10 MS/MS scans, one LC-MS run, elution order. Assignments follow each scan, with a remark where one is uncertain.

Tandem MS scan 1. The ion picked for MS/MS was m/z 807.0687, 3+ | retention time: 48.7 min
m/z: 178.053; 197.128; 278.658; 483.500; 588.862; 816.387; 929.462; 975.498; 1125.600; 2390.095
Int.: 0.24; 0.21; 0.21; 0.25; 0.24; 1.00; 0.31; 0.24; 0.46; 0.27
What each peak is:
816.387	y9
929.462	y10 +L
1125.600	y12 +PV
197.128	internal-VP
Best match: FASM(+15.99)QSQAASVPAPVLPGNGAGTSR via the M+2 peak
How sure: possible
Competing matches: n/a

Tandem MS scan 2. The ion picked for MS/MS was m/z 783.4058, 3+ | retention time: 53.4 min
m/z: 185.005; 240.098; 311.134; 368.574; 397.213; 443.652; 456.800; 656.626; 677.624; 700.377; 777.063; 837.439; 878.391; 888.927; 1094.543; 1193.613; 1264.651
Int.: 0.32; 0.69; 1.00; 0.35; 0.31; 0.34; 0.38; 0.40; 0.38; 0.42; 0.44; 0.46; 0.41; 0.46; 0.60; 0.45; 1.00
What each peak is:
700.377	y6
837.439	y7 +H
1094.543	y10 +DAA
1193.613	y11 +V
1264.651	y12 +A
240.098	b2-17
311.134	b3-17
777.063	precursor-18^3+
Best match: QQALAANSEAVAVDAAHAVAFHR via the M+1 peak
How sure: possible
Competing matches: n/a

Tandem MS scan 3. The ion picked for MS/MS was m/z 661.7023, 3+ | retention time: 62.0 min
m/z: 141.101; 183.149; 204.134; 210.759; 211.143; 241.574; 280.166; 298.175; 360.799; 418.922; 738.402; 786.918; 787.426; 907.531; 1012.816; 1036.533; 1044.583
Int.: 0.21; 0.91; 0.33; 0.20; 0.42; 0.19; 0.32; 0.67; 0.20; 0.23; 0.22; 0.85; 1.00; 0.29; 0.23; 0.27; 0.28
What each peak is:
204.134	y2 +GK
907.531	y8
1044.583	y9 +H
738.402	y14^2+
786.918	y15^2+ +P
211.143	b2 +PI
298.175	b3 +S
280.166	b3-18
183.149	a2
787.426	y15^2+ M+1
Best match: PISIPSASSVHDLFSLKGK
How sure: probable
Competing matches: n/a

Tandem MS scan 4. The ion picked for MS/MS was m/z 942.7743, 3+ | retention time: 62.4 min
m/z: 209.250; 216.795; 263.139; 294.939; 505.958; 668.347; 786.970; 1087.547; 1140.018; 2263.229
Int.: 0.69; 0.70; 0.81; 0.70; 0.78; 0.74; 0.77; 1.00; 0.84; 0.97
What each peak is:
1087.547	y9
1140.018	y20^2+
263.139	b2 +YV
Best match: YVNGIDDQGNTFAVEDPMRDELQAK via the M+1 peak
How sure: possible
Competing matches: n/a

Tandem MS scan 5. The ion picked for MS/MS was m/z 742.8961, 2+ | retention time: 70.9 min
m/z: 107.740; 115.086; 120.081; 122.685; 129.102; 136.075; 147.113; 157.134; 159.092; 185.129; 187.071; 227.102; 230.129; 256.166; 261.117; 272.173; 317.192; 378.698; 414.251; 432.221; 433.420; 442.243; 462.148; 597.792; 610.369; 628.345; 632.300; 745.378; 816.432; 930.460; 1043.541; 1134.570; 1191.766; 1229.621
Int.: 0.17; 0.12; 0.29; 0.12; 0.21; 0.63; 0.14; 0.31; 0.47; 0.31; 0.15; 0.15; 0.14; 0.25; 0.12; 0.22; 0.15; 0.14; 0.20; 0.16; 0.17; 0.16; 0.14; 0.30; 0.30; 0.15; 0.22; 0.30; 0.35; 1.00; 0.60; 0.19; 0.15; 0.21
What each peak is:
317.192	y3 +RAA
432.221	y4 +D
632.300	y6 +AE
745.378	y7 +L
816.432	y8 +A
930.460	y9 +N
1043.541	y10 +I
1229.621	y11 +W
185.129	b2 +LA
256.166	b3 +A
442.243	b4 +W
157.134	a2
414.251	a4
159.092	imm. W
Best match: LAAWINALAEDRAA
How sure: confident
Competing matches: n/a

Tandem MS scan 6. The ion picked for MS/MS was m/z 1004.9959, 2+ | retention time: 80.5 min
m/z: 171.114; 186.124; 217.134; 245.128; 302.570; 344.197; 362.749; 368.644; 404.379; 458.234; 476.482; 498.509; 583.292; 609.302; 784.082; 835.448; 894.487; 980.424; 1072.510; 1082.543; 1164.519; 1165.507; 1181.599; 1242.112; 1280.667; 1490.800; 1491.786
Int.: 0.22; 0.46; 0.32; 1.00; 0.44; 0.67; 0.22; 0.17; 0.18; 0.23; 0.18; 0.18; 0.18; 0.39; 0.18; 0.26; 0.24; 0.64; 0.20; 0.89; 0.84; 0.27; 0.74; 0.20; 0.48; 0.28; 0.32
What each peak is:
1082.543	y10
1181.599	y11 +V
1280.667	y12 +V
1490.800	y14 +PI
245.128	y2-17
Best match: GTDEDPIVVGDFSSTILSR via the M+1 peak
How sure: possible
Competing matches: n/a

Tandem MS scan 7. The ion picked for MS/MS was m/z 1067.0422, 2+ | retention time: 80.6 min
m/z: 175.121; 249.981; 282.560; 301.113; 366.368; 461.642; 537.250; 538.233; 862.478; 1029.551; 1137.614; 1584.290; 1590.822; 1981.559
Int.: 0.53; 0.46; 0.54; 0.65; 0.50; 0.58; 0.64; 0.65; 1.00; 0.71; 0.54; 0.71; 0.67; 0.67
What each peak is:
175.121	y1 +R
537.250	y5
862.478	y8 +ILV
1590.822	y15
301.113	b3 +DAN
Best match: DANLQSGDIQDIILVGGM(+15.99)TR via the M+1 peak
How sure: likely
Competing matches: n/a

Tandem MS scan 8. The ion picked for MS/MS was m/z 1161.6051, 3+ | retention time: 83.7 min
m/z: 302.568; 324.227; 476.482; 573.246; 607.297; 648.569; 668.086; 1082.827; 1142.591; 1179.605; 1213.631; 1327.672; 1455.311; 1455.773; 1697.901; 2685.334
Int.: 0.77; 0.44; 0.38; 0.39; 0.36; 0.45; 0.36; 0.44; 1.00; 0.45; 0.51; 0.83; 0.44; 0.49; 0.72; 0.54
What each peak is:
1142.591	y10
1213.631	y11 +A
1327.672	y12 +N
1697.901	y16
573.246	b5
324.227	internal-LPL
Best match: SQDELPLIVEAPGTAYVGTLVNAPLSFHTEGVR via the M+2 peak
How sure: possible
Competing matches: n/a

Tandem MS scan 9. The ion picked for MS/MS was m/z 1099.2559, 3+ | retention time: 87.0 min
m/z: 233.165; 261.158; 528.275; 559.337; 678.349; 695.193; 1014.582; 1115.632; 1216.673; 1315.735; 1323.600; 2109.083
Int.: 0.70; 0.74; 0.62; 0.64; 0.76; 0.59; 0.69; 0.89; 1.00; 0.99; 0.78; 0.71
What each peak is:
559.337	y5
1014.582	y10
1115.632	y11 +T
1216.673	y12 +T
1315.735	y13 +V
261.158	b2 +FL
233.165	a2
Best match: FLAPNPAQSEDTHSSLVALVTTGGDLLIADLK via the M+2 peak
How sure: possible
Competing matches: n/a

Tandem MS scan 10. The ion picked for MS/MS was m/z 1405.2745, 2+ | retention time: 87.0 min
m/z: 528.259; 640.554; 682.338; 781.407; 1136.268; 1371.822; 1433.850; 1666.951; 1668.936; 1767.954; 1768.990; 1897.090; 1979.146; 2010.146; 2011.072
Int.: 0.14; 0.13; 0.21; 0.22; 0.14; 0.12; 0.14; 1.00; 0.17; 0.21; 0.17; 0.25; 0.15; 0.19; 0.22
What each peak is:
1666.951	y16
2010.146	y19 +IET
528.259	b5
682.338	b7-18
781.407	b8-18
Best match: EVVEAATVIETPPLVAVGVVGYIETPR via the M+1 peak
How sure: possible
Competing matches: n/a

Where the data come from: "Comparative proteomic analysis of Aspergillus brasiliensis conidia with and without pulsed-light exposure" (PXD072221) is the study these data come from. Species of origin: Aspergillus brasiliensis CBS 101740. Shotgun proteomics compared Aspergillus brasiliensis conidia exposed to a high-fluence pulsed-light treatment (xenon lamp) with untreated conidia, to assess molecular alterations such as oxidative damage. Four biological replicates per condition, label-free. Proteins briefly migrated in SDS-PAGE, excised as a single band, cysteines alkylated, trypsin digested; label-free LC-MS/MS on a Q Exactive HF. The sample: strain: CBS 101740; material: conidia; treatment: pulsed light; dose: 1.24 J/cm2. The digestion used trypsin. MS used: Q Exactive HF.